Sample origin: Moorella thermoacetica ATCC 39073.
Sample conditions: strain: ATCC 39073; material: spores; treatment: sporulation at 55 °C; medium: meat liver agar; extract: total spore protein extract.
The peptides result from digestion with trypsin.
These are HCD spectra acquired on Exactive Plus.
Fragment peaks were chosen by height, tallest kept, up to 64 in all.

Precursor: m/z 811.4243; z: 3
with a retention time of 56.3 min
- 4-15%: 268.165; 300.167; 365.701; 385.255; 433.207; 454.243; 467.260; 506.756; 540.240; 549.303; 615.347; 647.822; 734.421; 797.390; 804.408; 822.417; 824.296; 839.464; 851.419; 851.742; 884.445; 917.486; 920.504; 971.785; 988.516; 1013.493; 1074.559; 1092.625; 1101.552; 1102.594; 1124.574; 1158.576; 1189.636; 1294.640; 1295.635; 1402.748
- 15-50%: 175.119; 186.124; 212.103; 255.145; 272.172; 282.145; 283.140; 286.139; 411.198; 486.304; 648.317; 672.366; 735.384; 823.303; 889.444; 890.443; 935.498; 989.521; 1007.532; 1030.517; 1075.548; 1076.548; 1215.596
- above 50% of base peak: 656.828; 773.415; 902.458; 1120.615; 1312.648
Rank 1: GKPPSPGLWSLPGGAQETGETLPR (0.99)
Molecular formula: C108H170N30O34; Precursor mass error: +0.6 ppm; Matched intensity: 76%; Bond coverage: 19 of 23; Measured neutral mass: 2431.251 Da; Order taken from the database: G1-K2, P4-S5, P6-L8
Peak assignments:
175.119,y1
272.172,y2
385.255,y3
486.304,y4
615.347,y5
672.366,y6
773.415,y7
902.458,y8
1030.517,y9
1101.552,y10
1158.576,y11
1215.596,y12
1312.648,y13
656.828,y13++
1075.548,y21++
186.124,b2
467.260,b5
734.421,b8
920.504,b9
1007.532,b10
1120.615,b11
1402.748,b15
255.145,y2-NH3
884.445,y8-H2O
1013.493,y9-NH3
506.756,y9-H2O++
1294.640,y13-H2O
647.822,y13-H2O++
648.317,y13-NH3++
989.521,b10-H2O
1092.625,a11
212.103,internal-PGG
268.165,internal-PGL
282.145,internal-PPS
283.140,internal-PGGA
411.198,internal-PGGAQ
454.243,internal-PGLW
540.240,internal-PGGAQE
549.303,internal-PPSPGL
1295.635,y13-H2O isotope